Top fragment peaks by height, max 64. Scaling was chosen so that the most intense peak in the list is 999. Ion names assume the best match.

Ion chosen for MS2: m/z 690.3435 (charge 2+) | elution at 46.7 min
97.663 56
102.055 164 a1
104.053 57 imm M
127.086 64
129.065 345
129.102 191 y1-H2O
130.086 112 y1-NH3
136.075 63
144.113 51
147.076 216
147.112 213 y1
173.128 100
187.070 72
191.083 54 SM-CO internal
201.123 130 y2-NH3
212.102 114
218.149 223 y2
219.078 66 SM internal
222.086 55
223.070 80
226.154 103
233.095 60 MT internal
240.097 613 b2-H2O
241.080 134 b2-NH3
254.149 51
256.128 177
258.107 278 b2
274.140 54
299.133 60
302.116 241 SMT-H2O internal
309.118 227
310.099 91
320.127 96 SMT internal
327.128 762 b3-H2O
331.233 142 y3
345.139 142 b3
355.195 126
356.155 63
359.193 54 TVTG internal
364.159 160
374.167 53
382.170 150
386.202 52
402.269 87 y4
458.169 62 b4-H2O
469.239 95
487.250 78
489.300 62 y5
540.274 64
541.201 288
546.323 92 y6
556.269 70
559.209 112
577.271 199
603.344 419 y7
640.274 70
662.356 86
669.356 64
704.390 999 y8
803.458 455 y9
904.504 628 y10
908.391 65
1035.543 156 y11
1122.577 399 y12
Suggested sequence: EQSMTVTGGSALAK [almost certain, 99%]
Modifications: none
Chemical formula: C56H98N16O22S
Mass error: -2.7 ppm
Bond coverage: 12 of 13
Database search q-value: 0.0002

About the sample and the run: Conditions of this sample: organism: Homo sapiens; material: dental calculus (archaeological). The protease here was trypsin. The instrument was Q Exactive Plus, and the fragmentation method was HCD.